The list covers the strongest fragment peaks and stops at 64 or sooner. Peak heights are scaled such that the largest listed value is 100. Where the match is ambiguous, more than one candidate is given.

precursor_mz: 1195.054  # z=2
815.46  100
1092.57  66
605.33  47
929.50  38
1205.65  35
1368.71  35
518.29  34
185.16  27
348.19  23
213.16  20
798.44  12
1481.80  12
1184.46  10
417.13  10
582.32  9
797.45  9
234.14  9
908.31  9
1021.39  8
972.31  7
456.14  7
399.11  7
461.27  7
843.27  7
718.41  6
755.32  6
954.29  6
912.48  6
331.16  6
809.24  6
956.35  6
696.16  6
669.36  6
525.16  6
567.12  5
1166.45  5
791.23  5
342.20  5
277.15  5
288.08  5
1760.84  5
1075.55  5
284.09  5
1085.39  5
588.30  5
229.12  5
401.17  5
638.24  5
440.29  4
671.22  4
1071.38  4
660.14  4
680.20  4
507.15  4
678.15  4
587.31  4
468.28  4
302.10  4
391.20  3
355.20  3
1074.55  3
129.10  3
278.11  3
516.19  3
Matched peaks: 234.14: y2+ +SK, 348.19: y3+ +N, 461.27: y4+ +L, 518.29: y5+ +G, 605.33: y6+ +S, 718.41: y7+ +L, 815.46: y8+ +P, 929.50: y9+ +N, 1092.57: y10+ +Y, 1205.65: y11+ +I, 1368.71: y12+ +Y, 1481.80: y13+ +L, 1760.84: y15+ +GC[+119.0041], 213.16: b2+ +IV, 342.20: b3+ +E, 908.31: b8+, 1021.39: b9+ +L, 1184.46: b10+ +Y, 129.10: y1-H2O+, 331.16: y3-NH3+, 587.31: y6-H2O+, 588.30: y6-NH3+, 797.45: y8-H2O+, 798.44: y8-NH3+, 912.48: y9-NH3+, 1074.55: y10-H2O+, 1075.55: y10-NH3+, 1166.45: b10-H2O+, 185.16: a2+, 229.12: internal VE, 277.15: internal LY, 278.11: internal YN, 284.09: internal EGD-H2O, 288.08: internal GDD, 302.10: internal EGD, 355.20: internal PLSG, 391.20: internal IYN, 401.17: internal VEGD, 417.13: internal EGDD, 468.28: internal PLSGL, 582.32: internal PLSGLN
Assignment: IVEGDDGC[+119.0041]LYIYNPLSGLNSK
Assignment confidence: 85%
Share of listed intensity explained: 83%; Measured neutral mass: 2388.093 Da

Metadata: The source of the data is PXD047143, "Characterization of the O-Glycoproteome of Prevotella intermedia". Sample source (organism): Prevotella intermedia ATCC 25611 = DSM 20706. Conditions of this sample: strain: ATCC 25611. Digestion was done with trypsin. Tandem mass spectra were obtained on Orbitrap Fusion Lumos.